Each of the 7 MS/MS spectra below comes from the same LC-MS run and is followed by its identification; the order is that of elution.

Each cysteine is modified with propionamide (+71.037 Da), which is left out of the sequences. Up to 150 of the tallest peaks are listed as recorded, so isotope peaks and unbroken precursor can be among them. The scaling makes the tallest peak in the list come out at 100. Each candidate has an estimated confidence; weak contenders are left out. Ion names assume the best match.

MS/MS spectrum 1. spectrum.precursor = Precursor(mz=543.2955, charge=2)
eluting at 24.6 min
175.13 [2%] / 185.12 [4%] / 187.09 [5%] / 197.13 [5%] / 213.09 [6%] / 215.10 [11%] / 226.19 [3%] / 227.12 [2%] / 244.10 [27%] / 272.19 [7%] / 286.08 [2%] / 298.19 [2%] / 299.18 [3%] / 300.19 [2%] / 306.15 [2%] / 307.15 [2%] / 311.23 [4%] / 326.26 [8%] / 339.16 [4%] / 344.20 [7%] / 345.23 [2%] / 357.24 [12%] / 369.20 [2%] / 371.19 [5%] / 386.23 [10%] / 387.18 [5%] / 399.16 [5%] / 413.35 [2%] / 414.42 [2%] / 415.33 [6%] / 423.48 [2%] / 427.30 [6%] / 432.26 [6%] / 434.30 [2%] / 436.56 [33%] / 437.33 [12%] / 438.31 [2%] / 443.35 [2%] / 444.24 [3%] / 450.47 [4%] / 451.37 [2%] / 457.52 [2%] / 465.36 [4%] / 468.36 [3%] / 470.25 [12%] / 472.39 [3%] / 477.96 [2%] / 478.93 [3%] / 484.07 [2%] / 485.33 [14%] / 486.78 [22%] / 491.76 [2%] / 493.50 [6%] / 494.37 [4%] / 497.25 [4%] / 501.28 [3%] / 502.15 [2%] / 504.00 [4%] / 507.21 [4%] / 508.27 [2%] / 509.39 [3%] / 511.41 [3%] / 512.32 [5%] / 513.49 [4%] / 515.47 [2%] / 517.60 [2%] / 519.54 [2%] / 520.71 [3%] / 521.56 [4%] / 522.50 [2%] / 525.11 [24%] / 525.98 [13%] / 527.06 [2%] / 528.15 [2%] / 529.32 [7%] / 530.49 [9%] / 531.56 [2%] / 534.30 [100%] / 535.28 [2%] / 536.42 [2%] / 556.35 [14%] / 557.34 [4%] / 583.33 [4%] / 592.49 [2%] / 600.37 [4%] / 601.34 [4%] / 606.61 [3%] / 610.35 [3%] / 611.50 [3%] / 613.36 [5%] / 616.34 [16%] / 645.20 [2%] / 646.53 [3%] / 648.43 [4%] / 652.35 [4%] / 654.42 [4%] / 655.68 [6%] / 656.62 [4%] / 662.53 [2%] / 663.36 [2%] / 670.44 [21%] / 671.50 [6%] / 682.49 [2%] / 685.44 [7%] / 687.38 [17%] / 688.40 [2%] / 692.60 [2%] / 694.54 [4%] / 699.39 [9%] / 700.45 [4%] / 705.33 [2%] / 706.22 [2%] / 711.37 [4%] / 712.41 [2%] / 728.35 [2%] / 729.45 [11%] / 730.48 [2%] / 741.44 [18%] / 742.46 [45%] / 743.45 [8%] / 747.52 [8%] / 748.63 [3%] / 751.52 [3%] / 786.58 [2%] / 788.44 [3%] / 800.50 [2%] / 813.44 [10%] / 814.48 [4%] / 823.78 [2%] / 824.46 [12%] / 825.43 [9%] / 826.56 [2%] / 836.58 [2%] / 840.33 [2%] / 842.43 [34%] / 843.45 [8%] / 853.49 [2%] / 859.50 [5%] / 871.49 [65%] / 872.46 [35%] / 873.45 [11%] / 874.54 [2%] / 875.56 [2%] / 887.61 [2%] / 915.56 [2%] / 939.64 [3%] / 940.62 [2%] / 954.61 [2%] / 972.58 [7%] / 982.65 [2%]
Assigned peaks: y2 +PK = 244.10, y3 +I = 357.24, y4 +Q = 485.33, y5 +A = 556.35, y6 +E = 685.44, y7 +G = 742.46, y8 +E = 871.49, y8(2+) = 436.56, y9 +T = 972.58, y9(2+) = 486.78, b2 +LT = 215.10, b3 +E = 344.20, b6 +GEA = 601.34, b7 +Q = 729.45, b8 +I = 842.43, y2-H2O = 226.19, y8-H2O = 853.49, b2-H2O = 197.13, b3-H2O = 326.26, b5-H2O = 512.32, b6-H2O = 583.33, b7-H2O = 711.37, b8-H2O = 824.46, prec-H2O(2+) = 534.30, y5+i = 557.34, b7+i = 730.48, y7+i = 743.45, b8+i = 843.45, y8+i = 872.46
Best hit: LTEGEAQIPK, probability 0.99

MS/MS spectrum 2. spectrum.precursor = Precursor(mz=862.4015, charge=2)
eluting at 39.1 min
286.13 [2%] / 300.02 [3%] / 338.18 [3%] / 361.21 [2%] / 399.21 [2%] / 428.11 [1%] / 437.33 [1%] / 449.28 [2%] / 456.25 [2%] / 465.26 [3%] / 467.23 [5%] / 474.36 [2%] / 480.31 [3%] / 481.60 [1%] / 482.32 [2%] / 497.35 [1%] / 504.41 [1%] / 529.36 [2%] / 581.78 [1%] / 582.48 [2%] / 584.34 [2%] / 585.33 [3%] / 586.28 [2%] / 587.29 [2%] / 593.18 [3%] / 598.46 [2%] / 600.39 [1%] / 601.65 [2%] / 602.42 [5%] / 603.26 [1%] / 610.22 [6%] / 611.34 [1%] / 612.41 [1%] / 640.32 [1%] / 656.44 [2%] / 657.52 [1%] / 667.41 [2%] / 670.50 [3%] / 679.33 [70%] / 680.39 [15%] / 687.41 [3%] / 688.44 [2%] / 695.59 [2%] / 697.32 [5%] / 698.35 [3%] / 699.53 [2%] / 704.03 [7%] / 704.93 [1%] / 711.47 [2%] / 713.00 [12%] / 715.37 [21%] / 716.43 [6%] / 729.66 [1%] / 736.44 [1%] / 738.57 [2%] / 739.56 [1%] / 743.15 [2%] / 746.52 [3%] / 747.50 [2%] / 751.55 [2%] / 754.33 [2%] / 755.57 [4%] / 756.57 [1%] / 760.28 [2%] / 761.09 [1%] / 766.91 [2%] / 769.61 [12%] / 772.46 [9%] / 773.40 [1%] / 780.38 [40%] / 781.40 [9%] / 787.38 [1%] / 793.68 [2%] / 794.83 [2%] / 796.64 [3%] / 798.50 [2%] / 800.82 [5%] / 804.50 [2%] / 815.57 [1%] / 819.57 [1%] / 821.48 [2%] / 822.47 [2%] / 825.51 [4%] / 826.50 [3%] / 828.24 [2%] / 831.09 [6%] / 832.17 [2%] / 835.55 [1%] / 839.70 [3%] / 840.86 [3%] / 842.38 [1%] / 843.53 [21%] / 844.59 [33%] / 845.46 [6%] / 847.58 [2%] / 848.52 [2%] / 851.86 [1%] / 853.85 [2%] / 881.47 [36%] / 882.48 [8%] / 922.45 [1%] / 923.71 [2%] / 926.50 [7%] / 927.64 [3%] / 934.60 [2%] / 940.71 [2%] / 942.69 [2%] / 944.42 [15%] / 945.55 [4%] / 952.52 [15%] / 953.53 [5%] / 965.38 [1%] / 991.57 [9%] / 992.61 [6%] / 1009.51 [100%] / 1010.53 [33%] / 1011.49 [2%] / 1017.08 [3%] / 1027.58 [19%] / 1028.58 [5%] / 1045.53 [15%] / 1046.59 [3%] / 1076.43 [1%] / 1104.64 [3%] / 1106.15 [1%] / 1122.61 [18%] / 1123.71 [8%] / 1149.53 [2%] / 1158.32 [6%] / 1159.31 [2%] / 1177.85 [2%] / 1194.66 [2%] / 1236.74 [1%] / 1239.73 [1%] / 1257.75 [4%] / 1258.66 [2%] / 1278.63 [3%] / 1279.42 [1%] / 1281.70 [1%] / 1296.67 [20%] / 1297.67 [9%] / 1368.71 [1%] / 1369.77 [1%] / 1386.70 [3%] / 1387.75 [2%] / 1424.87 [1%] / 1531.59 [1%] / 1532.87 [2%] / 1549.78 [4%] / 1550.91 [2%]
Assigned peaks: y2 +YR = 338.18, y3 +E = 467.23, y5 +PD = 679.33, y6 +T = 780.38, y7 +T = 881.47, y8 +A = 952.52, y9 +G = 1009.51, y10 +I = 1122.61, y11 +C = 1296.67, y12(2+) +Q = 713.00, y13(2+) +I = 769.61, b5 = 602.42, b6 +I = 715.37, b7 +G = 772.46, b8 +A = 843.53, b9 +T = 944.42, b10 +T = 1045.53, b12 +PD = 1257.75, b13 +E = 1386.70, b14 +Y = 1549.78, y9-H2O = 991.57, y10-H2O = 1104.64, y11-H2O = 1278.63, b5-H2O = 584.34, b5-NH3 = 585.33, b6-H2O = 697.32, b7-H2O = 754.33, b8-H2O = 825.51, b9-H2O = 926.50, b10-H2O = 1027.58, a6 = 687.41, b5-NH3+i = 586.28, b5+i = 603.26, y5+i = 680.39, b6+i = 716.43, b7+i = 773.40, y6+i = 781.40, y7+i = 882.48, b9-H2O+i = 927.64, b9+i = 945.55, y8+i = 953.53, y9-H2O+i = 992.61, y9+i = 1010.53, b10+i = 1046.59, y10+i = 1123.71, b12+i = 1258.66, y11+i = 1297.67, b13+i = 1387.75, b14+i = 1550.91
Best hit: GEIQCIGATTPDEYR, probability 0.99

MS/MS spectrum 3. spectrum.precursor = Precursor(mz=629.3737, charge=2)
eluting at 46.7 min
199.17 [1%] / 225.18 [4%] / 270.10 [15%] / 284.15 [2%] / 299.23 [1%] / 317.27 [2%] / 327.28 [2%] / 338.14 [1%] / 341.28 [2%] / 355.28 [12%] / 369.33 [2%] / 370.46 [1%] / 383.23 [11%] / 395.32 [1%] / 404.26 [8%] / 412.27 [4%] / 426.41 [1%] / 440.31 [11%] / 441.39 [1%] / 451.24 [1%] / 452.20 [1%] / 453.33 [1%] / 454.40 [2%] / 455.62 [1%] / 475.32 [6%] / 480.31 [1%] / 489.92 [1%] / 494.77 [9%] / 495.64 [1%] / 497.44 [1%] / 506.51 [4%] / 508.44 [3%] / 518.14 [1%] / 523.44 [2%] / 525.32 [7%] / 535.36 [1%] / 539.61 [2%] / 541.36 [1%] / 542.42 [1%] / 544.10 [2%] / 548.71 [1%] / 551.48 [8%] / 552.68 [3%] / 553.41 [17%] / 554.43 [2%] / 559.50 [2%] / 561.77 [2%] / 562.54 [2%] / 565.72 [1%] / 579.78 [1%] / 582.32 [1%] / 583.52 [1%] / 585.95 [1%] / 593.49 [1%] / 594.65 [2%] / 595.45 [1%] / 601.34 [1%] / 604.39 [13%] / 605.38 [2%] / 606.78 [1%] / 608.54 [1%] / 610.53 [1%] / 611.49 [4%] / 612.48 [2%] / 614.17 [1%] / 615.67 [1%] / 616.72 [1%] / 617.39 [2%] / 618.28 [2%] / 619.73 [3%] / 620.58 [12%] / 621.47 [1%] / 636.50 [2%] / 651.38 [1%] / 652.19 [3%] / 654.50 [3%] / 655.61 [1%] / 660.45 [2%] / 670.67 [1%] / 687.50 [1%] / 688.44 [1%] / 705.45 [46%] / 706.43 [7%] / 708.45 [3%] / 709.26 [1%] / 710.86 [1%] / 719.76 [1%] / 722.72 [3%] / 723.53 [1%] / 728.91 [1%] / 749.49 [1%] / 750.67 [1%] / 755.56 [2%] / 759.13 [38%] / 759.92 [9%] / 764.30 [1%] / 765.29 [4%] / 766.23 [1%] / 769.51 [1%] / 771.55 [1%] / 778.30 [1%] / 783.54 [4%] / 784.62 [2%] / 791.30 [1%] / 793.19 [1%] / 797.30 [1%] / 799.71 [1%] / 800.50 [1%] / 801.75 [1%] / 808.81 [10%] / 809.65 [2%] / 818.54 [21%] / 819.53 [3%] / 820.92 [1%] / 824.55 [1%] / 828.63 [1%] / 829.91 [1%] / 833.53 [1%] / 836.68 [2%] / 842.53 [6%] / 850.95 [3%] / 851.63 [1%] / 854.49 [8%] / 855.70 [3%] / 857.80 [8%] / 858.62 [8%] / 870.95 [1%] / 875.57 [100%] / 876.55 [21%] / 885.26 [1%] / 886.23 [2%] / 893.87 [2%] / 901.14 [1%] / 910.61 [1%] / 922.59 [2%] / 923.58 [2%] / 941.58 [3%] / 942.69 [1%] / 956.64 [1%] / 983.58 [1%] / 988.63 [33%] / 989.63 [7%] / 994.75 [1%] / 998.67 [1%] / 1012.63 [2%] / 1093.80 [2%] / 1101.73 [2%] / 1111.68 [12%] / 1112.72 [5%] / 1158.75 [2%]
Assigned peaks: y3 +AVK = 317.27, y4 +S = 404.26, y5 +A = 475.32, y6 +E = 604.39, y7 +T = 705.45, y8 +I = 818.54, y9 +G = 875.57, y10 +I = 988.63, y10(2+) = 494.77, y11(2+) +I = 551.48, b3 +VGI = 270.10, b4 +I = 383.23, b5 +G = 440.31, b6 +I = 553.41, b7 +T = 654.50, b8 +E = 783.54, b9 +A = 854.49, b10 +S = 941.58, b11 +A = 1012.63, b12 +V = 1111.68, b7-H2O = 636.50, b10-H2O = 923.58, a4 = 355.28, a5 = 412.27, prec-H2O(2+) = 620.58, b5+i = 441.39, b6+i = 554.43, y6+i = 605.38, b7+i = 655.61, y7+i = 706.43, b8+i = 784.62, y8+i = 819.53, y9+i = 876.55, b10+i = 942.69, y10+i = 989.63, b12+i = 1112.72
Best hit: VGIIGITEASAVK, probability 0.99

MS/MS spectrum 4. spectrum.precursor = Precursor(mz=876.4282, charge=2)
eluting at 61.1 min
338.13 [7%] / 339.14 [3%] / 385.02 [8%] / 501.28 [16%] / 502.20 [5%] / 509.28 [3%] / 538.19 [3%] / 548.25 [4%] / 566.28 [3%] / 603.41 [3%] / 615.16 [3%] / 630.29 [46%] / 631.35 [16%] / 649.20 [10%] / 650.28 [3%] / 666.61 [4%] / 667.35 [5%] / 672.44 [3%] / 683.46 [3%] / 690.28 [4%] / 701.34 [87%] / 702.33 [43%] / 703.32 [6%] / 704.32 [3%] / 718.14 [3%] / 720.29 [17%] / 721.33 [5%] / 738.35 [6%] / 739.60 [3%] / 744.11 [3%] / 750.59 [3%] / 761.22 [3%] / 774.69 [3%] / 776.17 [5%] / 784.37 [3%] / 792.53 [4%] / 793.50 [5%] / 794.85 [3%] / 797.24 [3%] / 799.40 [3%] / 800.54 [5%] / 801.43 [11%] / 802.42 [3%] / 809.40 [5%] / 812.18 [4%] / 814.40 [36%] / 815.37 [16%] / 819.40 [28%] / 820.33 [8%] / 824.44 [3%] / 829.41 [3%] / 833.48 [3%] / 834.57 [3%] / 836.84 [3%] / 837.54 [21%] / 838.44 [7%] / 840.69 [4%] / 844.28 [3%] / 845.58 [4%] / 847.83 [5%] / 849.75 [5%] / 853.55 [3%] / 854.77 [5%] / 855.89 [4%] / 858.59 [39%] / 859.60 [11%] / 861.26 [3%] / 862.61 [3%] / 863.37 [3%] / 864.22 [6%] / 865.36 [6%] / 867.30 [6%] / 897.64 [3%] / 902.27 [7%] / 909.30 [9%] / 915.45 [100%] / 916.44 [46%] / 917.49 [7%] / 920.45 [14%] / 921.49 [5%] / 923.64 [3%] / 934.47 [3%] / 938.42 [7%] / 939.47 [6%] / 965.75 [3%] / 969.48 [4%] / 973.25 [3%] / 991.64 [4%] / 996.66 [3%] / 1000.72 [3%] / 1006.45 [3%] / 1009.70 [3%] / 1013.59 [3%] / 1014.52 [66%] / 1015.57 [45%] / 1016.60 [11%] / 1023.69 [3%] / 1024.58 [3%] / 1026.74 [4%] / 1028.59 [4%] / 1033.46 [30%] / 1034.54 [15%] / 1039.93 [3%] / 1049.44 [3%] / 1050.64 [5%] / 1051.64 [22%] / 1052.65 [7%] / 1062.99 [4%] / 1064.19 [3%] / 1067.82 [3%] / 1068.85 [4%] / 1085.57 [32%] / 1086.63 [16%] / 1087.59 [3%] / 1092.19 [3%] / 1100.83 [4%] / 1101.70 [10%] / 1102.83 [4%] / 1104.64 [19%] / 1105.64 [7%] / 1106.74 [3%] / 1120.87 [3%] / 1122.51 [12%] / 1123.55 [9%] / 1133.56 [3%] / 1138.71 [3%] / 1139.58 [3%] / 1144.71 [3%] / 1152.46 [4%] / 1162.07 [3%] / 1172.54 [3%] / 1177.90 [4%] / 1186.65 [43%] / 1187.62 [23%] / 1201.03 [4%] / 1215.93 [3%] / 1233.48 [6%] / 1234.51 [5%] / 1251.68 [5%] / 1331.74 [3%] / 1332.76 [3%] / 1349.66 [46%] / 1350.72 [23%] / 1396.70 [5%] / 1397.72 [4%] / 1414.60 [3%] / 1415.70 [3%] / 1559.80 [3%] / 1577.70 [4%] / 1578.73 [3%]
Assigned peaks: y2 +YR = 338.13, y3 +Y = 501.28, y4 +E = 630.29, y5 +A = 701.34, y6 +I = 814.40, y7 +T = 915.45, y8 +V = 1014.52, y9 +A = 1085.57, y10 +T = 1186.65, y11 +Y = 1349.66, b5 = 566.28, b6 +T = 667.35, b7 +A = 738.35, b8 +V = 837.54, b9 +T = 938.42, b10 +I = 1051.64, b11 +A = 1122.51, b12 +E = 1251.68, b13 +Y = 1414.60, b14 +Y = 1577.70, b5-H2O = 548.25, b6-H2O = 649.20, b7-H2O = 720.29, b8-H2O = 819.40, b9-H2O = 920.45, b10-H2O = 1033.46, b11-H2O = 1104.64, b13-H2O = 1396.70, b14-H2O = 1559.80, y3+i = 502.20, y4+i = 631.35, b6-H2O+i = 650.28, y5+i = 702.33, b7-H2O+i = 721.33, y6+i = 815.37, b8-H2O+i = 820.33, b8+i = 838.44, y7+i = 916.44, b9-H2O+i = 921.49, y8+i = 1015.57, b10-H2O+i = 1034.54, b10+i = 1052.65, y9+i = 1086.63, b11-H2O+i = 1105.64, b11+i = 1123.55, y10+i = 1187.62, y11+i = 1350.72, b13-H2O+i = 1397.72, b13+i = 1415.70, b14+i = 1578.73
Best hit: ESSVYTAVTIAEYYR, probability 0.99

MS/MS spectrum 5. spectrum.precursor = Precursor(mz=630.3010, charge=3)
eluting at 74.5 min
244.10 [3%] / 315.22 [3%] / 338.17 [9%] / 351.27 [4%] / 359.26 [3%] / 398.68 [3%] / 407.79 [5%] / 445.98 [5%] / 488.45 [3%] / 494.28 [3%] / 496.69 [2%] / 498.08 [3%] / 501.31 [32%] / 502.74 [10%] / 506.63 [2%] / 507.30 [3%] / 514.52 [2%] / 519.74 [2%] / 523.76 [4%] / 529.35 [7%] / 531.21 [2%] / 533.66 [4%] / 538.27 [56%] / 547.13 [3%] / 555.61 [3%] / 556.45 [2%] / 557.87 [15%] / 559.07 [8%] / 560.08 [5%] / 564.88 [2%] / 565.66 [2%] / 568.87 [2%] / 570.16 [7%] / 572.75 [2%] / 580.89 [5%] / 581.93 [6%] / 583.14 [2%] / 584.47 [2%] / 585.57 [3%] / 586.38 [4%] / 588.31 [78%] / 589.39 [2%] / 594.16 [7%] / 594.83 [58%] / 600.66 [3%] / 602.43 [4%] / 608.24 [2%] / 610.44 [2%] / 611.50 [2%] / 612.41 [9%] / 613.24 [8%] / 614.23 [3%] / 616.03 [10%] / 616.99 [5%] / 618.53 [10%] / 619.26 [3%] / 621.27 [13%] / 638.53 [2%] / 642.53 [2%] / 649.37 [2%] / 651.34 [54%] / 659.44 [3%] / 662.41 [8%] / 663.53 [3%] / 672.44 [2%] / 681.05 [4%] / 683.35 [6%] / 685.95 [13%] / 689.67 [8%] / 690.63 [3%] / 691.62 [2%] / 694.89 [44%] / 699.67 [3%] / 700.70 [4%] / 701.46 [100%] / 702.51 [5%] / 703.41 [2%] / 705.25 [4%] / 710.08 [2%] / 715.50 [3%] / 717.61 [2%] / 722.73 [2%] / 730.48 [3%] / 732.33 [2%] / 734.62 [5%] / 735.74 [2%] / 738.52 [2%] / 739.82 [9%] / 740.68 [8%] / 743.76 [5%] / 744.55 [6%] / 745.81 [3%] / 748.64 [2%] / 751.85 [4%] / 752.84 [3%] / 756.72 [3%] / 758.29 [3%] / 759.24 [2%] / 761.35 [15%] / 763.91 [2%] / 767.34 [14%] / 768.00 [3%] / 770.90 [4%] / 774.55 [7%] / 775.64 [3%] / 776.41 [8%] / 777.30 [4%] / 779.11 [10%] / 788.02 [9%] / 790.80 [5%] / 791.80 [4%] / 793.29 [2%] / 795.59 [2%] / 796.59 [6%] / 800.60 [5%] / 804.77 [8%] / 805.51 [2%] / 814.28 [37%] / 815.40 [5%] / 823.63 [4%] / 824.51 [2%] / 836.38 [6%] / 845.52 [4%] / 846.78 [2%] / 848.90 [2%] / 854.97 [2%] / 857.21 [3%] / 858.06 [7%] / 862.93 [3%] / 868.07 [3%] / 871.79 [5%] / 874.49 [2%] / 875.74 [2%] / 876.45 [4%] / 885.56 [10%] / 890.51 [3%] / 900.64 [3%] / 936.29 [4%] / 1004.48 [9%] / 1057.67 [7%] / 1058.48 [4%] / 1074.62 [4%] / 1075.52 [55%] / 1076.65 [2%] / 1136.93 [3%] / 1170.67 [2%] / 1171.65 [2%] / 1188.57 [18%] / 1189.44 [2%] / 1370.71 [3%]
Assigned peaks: y2 +YR = 338.17, y3 +Y = 501.31, y4 +S = 588.31, y5 +L = 701.46, y7 +AI = 885.56, y13(2+) = 788.02, b2 +WQ = 315.22, b6 = 761.35, b7 +D = 876.45, b8 +Q = 1004.48, b8(2+) = 502.74, b9 +A = 1075.52, b9(2+) = 538.27, b10 +I = 1188.57, b10(2+) = 594.83, b11(2+) +L = 651.34, b12(2+) +S = 694.89, b13(2+) +Y = 776.41, y5-H2O = 683.35, y13-H2O(2+) = 779.11, b12-H2O(2+) = 685.95, b13-H2O(2+) = 767.34, y4+i = 589.39, y5+i = 702.51, b9+i = 1076.65, b10+i = 1189.44
Best hit: WQMTDVDQAILSYYR, probability 0.99

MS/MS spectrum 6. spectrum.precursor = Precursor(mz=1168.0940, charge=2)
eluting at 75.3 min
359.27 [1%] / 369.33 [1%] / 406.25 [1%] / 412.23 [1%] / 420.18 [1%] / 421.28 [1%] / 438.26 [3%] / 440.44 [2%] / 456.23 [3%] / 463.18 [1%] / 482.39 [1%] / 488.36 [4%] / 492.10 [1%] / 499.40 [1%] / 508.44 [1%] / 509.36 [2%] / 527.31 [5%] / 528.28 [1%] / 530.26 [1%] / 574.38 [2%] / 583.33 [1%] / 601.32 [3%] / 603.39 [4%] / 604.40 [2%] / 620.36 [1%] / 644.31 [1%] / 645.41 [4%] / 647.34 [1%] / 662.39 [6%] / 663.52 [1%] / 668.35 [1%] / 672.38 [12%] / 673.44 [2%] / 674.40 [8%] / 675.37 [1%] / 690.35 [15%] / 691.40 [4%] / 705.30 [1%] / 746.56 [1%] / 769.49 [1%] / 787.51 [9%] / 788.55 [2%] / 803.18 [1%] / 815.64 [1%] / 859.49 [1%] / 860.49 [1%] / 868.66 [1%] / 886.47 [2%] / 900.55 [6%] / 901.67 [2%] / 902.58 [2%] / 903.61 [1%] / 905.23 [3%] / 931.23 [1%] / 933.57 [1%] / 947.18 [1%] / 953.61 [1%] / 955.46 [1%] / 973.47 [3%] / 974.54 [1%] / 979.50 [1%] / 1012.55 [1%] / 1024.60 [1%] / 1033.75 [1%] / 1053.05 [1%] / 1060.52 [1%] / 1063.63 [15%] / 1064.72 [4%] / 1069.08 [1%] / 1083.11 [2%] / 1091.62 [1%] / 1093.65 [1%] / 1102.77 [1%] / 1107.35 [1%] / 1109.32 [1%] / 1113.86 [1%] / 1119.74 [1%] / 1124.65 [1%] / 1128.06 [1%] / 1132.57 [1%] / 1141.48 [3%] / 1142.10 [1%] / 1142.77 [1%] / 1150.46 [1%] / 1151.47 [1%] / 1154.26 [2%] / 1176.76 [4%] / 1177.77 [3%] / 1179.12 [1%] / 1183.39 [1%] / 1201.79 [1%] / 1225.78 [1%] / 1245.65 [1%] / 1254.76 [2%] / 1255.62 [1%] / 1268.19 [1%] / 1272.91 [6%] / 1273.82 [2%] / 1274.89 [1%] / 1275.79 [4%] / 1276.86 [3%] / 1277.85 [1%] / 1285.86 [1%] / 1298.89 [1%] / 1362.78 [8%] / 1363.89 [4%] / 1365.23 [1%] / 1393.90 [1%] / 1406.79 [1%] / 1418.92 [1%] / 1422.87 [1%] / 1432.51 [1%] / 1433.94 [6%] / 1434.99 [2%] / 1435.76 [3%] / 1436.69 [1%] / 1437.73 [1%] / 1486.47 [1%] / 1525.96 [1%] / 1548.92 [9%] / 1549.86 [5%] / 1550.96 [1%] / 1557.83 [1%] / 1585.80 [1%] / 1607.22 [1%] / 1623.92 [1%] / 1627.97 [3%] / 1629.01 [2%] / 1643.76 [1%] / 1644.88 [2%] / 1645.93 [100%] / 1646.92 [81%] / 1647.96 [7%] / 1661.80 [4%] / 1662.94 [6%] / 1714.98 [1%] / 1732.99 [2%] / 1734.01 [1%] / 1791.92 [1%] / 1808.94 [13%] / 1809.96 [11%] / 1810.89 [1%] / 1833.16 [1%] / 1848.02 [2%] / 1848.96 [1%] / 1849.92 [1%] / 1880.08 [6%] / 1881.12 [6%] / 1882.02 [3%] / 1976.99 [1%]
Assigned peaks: y4 = 488.36, y5 +D = 603.39, y6 +A = 674.40, y8 +LL = 900.55, y9 +Y = 1063.63, y10 +L = 1176.76, y11 +V = 1275.79, y12 +S = 1362.78, y13 +A = 1433.94, y14 +D = 1548.92, y15 +P = 1645.93, y16 +Y = 1808.94, y16(2+) = 905.23, y17 +A = 1880.08, b5 = 456.23, b6 +A = 527.31, b7 +Y = 690.35, b10 +PDA = 973.47, b14 = 1435.76, b16 +LL = 1661.80, b18 +AD = 1848.02, y15-H2O = 1627.97, b5-H2O = 438.26, b6-H2O = 509.36, b7-H2O = 672.38, b12-H2O = 1141.48, b13-H2O = 1254.76, a7 = 662.39, y7 or b8 = 787.51, b6+i = 528.28, y5+i = 604.40, b7-H2O+i = 673.44, y6+i = 675.37, b7+i = 691.40, y8+i = 901.67, b10+i = 974.54, y9+i = 1064.72, y10+i = 1177.77, b13-H2O+i = 1255.62, y11+i = 1276.86, y12+i = 1363.89, y13+i = 1434.99, b14+i = 1436.69, y14+i = 1549.86, y15-H2O+i = 1629.01, y15+i = 1646.92, y16+i = 1809.96, b18+i = 1848.96, y17+i = 1881.12
Best hit: SPAAEAYPDASVLYLLADEAIR, probability 0.99

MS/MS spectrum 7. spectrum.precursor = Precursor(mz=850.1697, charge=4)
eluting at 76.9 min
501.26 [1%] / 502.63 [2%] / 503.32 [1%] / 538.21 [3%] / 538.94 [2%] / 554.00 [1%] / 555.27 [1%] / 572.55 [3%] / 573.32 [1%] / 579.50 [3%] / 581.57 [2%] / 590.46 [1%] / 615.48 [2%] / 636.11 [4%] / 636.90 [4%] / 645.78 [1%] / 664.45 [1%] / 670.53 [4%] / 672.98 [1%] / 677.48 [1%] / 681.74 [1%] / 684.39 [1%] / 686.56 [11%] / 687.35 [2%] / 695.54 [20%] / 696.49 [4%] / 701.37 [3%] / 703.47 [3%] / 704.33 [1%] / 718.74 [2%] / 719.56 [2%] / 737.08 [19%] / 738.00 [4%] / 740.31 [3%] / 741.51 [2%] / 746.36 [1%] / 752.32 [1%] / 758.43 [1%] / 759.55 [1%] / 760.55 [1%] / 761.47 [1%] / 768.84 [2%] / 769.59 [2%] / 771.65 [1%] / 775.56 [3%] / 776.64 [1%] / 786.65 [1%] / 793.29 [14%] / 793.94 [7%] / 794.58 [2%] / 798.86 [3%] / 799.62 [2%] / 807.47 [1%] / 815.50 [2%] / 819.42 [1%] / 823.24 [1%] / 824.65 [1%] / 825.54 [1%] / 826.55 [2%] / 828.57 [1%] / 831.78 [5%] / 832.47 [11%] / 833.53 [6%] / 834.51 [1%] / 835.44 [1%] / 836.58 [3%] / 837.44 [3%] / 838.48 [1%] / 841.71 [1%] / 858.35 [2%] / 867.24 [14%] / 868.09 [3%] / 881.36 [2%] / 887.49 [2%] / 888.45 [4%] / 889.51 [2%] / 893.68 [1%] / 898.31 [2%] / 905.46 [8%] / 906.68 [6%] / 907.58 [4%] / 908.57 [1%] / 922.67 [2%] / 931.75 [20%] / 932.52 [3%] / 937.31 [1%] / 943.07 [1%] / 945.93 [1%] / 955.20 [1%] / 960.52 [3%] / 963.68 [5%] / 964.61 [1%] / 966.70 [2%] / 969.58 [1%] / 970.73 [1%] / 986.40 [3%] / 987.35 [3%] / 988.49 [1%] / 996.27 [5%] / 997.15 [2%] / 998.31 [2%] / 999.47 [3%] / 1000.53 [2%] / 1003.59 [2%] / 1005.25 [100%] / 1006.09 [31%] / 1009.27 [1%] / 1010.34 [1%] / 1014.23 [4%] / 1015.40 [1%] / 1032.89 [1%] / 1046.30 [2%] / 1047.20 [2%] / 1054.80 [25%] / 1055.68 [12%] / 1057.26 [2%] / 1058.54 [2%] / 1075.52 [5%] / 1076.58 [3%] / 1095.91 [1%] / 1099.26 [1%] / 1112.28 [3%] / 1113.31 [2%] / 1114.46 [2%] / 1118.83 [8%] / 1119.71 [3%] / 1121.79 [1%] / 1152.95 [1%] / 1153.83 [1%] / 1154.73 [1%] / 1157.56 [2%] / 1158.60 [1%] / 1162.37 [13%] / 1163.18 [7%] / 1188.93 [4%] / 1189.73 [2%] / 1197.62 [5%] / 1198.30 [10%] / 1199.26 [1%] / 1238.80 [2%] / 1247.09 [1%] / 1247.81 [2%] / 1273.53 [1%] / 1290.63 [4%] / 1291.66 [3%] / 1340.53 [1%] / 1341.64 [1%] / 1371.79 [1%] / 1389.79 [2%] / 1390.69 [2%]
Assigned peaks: y8 = 881.36, y12(2+) = 686.56, y13(2+) +T = 737.08, y15(2+) +FL = 867.24, y16(2+) +E = 931.75, y17(2+) +F = 1005.25, y18(2+) +V = 1054.80, y19(2+) +Q = 1118.83, y21(2+) +AS = 1197.62, b7 = 701.37, b9 +GF = 905.46, b11 +VA = 1075.52, b13 +SQ = 1290.63, b14(2+) +V = 695.54, y20(2+) or b12 = 1162.37, b11+i = 1076.58, b13+i = 1291.66
Best hit: LGNSEAEGFVASQVFEFLTTIFEEHPSVANK, probability 0.99

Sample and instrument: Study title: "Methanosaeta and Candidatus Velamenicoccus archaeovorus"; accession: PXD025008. Conditions of this sample: run type: fraction series; organism: Methanosaeta and Candidatus Velamenicoccus archaeovorus (enrichment culture); material: cells; medium: methanogenic medium with limonene as carbon source; extract: 10 000 S pellet (10kS cells); fraction: gel slice 04. Digestion was done with trypsin. For these measurements the instrument was LTQ Orbitrap Velos and fragmentation was done by CID. Fragment masses are of low resolution, good to about 0.5 m/z.